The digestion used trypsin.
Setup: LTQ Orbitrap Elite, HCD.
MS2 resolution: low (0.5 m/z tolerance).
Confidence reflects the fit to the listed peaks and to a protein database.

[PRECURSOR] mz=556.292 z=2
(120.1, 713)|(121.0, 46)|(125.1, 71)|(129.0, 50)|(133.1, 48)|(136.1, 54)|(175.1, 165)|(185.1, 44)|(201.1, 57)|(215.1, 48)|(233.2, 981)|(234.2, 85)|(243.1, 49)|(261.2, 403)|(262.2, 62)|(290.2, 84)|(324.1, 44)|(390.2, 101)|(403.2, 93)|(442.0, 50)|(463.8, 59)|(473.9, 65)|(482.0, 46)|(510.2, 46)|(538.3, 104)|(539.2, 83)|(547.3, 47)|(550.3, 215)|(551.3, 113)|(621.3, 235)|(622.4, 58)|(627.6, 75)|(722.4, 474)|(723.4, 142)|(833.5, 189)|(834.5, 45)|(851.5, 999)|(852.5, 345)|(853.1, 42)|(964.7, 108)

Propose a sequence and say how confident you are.
FLETAFLDR
ID confidence: confident
Close rivals: none

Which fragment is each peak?
175.1 (y(1)); 233.2 (a(2)); 243.1 (b(2)-H2O); 261.2 (b(2)); 290.2 (y(2)); 390.2 (b(3)); 403.2 (y(3)); 473.9 (y(8)-H2O++); 547.3 (p-H2O++); 550.3 (y(4)); 621.3 (y(5)); 622.4 (y(5) isotope); 722.4 (y(6)); 723.4 (y(6) isotope); 833.5 (y(7)-H2O); 851.5 (y(7)); 852.5 (y(7) isotope); 964.7 (y(8))

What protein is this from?
Cof-like hydrolase (Ccel_1851, B8I356, Ruminiclostridium cellulolyticum), residues 82 to 90.

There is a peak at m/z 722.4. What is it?
mz=722.4; ion=y(6); description=the last 6 residues (TAFLDR), charge 1+

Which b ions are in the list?
b2 and b3.

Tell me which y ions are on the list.
y1, y2, y3, y4, y5, y6, y7 and y8.